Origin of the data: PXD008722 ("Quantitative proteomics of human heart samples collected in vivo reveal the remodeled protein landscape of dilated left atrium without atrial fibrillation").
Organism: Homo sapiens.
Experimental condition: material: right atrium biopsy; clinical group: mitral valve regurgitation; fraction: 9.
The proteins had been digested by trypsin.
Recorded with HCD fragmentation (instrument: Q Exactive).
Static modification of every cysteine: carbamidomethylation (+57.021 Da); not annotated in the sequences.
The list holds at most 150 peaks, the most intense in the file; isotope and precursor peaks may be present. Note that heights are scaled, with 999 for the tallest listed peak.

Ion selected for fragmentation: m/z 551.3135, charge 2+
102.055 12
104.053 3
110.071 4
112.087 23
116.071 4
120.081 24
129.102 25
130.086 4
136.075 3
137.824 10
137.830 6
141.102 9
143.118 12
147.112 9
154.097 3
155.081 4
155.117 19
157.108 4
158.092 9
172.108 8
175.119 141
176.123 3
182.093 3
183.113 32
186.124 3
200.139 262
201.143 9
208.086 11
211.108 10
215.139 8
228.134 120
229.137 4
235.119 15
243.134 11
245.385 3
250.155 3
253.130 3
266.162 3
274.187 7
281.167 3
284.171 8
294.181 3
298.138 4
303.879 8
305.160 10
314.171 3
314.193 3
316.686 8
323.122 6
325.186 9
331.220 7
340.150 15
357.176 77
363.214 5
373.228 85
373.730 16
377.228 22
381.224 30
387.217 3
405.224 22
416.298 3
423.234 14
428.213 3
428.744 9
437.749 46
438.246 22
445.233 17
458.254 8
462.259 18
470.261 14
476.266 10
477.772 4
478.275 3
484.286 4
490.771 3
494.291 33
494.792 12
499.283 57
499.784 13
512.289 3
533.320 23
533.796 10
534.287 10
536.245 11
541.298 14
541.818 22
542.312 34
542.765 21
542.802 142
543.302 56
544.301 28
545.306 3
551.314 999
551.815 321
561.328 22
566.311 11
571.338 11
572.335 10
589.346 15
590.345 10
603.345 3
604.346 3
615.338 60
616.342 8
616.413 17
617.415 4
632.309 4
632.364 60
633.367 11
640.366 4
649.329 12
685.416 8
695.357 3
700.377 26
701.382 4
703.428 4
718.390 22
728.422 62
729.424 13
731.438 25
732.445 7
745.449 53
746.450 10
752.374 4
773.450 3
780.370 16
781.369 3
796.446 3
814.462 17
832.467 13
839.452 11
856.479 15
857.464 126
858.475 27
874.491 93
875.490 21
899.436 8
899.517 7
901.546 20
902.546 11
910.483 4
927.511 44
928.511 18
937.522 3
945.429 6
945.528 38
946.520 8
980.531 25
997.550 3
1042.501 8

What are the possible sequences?
NIELAVMRR 99%

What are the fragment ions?
Imm-E (102.055), Imm-M (104.053), Imm-R-NH3 (112.087), y1-H2O (157.108), y1-NH3 (158.092), y1 (175.119), y1 13C (176.123), a2 (200.139), a2 13C (201.143), b2-NH3 (211.108), internal-IE-CO (215.139), b2 (228.134), b2 13C (229.137), internal-IE (243.134), y4++ (281.167), internal-ELA (314.171), y2-NH3 (314.193), y5++ (316.686), y2 (331.220), b3-NH3 (340.150), b3 (357.176), y6++ (373.228), y6++ 13C (373.730), internal-VMR (387.217), y7-H2O++ (428.744), y7++ (437.749), y3-NH3 (445.233), internal-AVMR (458.254), y3 (462.259), b4 (470.261), y8++ (494.291), y8++ 13C (494.792), b5 (541.298), p-H2O++ (542.312), p-NH3++ (542.802), p-NH3++ 13C (543.302), p++ (551.314), p++ 13C (551.815), y4 (561.328), y5-NH3 (615.338), y5-NH3 13C (616.342), y5 (632.364), y5 13C (633.367), b6 (640.366), y6-NH3 (728.422), y6-NH3 13C (729.424), y6 (745.449), y6 13C (746.450), y7-H2O (856.479), y7-NH3 (857.464), y7-NH3 13C (858.475), y7 (874.491), y7 13C (875.490), a8 (899.517), b8-NH3 (910.483), b8 (927.511), b8 13C (928.511)
Another precursor seems to contribute: RSYEIMFR/2 at m/z 551.28, with b4 (536.245), y4 (566.311), b5 (649.329), y5 (695.357), b6 (780.370)